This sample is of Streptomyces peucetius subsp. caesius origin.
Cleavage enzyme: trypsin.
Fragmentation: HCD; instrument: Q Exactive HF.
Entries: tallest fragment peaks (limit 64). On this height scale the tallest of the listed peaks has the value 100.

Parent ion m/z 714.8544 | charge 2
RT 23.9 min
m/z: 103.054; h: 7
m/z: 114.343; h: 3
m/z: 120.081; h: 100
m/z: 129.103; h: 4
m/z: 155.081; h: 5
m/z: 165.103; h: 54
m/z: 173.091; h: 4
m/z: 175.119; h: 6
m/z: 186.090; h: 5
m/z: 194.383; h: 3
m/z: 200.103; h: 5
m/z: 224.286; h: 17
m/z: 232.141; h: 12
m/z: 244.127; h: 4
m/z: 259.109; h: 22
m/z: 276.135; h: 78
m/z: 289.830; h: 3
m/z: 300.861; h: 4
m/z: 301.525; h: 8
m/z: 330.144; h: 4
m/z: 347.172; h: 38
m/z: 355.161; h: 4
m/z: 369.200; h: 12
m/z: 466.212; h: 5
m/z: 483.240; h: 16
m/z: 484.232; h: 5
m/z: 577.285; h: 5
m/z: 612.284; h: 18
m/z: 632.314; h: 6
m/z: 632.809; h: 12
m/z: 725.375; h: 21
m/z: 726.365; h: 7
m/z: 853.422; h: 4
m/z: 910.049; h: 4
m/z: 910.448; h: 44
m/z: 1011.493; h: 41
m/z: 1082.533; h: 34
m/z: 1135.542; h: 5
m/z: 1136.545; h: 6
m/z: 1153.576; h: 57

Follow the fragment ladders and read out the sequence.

The 2+ precursor ion, m/z 714.8544, has neutral mass 1427.694 Da.

Reading the y ions from the C-terminus, with water plus a proton (19.018) as the start:
y1 175.119: +156.101 = R
y2 232.141: +57.022 = G
y3 369.200: +137.059 = H
y4 483.240: +114.040 = N
y5 612.284: +129.044 = E
y6 725.375: +113.091 = L/I
y7 853.422: +128.047 = Q
y8 910.448: +57.026 = G
y9 1011.493: +101.045 = T
y10 1082.533: +71.040 = A
y11 1153.576: +71.043 = A
Gap from the last y ion to MH+: 275.13 = possibly F + Q, or K + M(+15.99)

The b ions, taken from the N-terminus, build up from a proton (1.007):
b2 276.135: +275.128 = possibly F + Q, or K + M(+15.99)
b3 347.172: +71.037 = A

The steps fix [gap 275.128]AATGQLENHGR, where a mass stands for residues that they leave open. Each L may be isoleucine.

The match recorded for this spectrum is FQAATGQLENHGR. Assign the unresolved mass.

275.128 Da is FQ, whose residues add up to 275.127.
Its calculated mass is 1427.691 Da, and the precursor gives 1427.694.

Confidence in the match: 99%
Annotated peaks: Imm-F = 120.081 | internal-AT-H2O = 155.081 | internal-AT = 173.091 | y1 = 175.119 | internal-QA = 200.103 | y2 = 232.141 | internal-AAT = 244.127 | b2-NH3 = 259.109 | b2 = 276.135 | b3-NH3 = 330.144 | b3 = 347.172 | y3 = 369.200 | y4-NH3 = 466.212 | y4 = 483.240 | y11++ = 577.285 | y5 = 612.284 | y12-H2O++ = 632.314 | y12-NH3++ = 632.809 | y6 = 725.375 | y7 = 853.422 | y8 = 910.448 | y9 = 1011.493 | y10 = 1082.533 | y11-H2O = 1135.542 | y11-NH3 = 1136.545 | y11 = 1153.576